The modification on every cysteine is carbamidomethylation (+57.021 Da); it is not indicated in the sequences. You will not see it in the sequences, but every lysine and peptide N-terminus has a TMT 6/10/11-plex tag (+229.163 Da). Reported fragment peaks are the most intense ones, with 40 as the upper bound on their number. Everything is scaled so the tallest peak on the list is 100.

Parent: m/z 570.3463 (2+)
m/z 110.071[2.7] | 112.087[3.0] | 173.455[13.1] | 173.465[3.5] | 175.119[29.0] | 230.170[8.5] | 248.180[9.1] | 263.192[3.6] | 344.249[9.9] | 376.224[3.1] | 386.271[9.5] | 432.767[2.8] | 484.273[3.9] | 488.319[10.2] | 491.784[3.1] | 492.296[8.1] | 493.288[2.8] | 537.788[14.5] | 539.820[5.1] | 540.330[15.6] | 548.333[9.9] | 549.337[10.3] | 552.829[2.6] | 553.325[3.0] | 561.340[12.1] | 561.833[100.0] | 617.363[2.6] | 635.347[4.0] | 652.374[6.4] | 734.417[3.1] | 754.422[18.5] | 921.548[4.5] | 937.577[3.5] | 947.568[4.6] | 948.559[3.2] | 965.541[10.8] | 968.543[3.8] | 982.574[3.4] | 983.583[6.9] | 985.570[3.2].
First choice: RHEVLTR - 99%
Mods: only the fixed ones
Molecular formula: C46[13C]4H87N16[15N]O13
Matched intensity: 58%
Cleavages seen: 6 of 6
From protein: Rab-like protein 3 (RABL3, Q5HYI8)
Protein's organism: Homo sapiens
Neutral mass: 1138.678 Da
Annotated peaks: 110.071 = imm(H), 112.087 = imm(R-NH3), 175.119 = y1, 230.170 = tag ion, 376.224 = b4++, 386.271 = b1, 432.767 = b5++, 488.319 = y4, 561.340 = p-H2O++, 561.833 = p-NH3++, 617.363 = y5, 635.347 = b3-NH3, 652.374 = b3, 734.417 = b4-NH3, 754.422 = y6, 947.568 = b6-H2O

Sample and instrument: The sample comes from Homo sapiens. Experimental condition: material: sperm from semen; clinical group: normal. Digestion enzyme: trypsin. Data were collected with HCD fragmentation on Orbitrap Fusion.